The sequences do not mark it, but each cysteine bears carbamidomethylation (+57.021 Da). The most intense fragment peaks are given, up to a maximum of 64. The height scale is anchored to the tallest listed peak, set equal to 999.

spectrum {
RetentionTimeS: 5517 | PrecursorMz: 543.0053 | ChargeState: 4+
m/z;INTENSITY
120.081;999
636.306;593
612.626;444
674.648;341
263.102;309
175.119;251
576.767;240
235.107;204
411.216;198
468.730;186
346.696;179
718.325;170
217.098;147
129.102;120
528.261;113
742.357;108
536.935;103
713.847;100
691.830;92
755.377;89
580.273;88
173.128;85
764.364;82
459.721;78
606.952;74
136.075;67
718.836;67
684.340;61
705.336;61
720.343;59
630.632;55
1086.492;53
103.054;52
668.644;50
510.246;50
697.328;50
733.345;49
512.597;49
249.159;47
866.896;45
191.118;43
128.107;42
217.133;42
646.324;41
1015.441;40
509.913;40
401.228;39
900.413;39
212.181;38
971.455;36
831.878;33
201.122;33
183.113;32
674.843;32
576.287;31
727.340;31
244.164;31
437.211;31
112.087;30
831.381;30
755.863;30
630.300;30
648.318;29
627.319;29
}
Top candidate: FDAPFRPADTDDEVRFDR
Est. probability: 0.99
Modifications: none
Formula: C95H137N27O32
Calculated mass: 2167.9923 Da
Cleavages seen: 11 of 17
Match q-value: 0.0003
Protein match: Metabotropic glutamate receptor 2 (Grm2, Q14BI2)
Location: 428-445
Residues the ladder does not order: F5-R6, P7-D9, T10-D11, V14-R15, F16-D17
Identified fragments: 112.087 -> imm. R-NH3, 120.081 -> imm. F, 175.119 -> y1, 235.107 -> a2, 263.102 -> b2, 346.696 -> y5^2, 401.228 -> internal PFR, 411.216 -> y6^2, 437.211 -> y3, 459.721 -> y7-H2O^2, 468.730 -> y7^2, 576.287 -> y4-NH3, 576.767 -> y9^2, 580.273 -> y14^3, 612.626 -> y15^3, 636.306 -> y16^3, 674.648 -> y17^3, 718.325 -> y12^2, 866.896 -> b15^2

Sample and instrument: organism=Mus musculus. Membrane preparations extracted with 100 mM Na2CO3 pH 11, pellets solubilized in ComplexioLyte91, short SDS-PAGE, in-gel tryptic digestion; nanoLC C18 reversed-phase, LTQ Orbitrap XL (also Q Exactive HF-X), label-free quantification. Experimental condition: genotype: wild type; material: forebrain; extract: integral membrane fraction (carbonate-extracted); time: adult. Enzyme used for proteolysis: trypsin.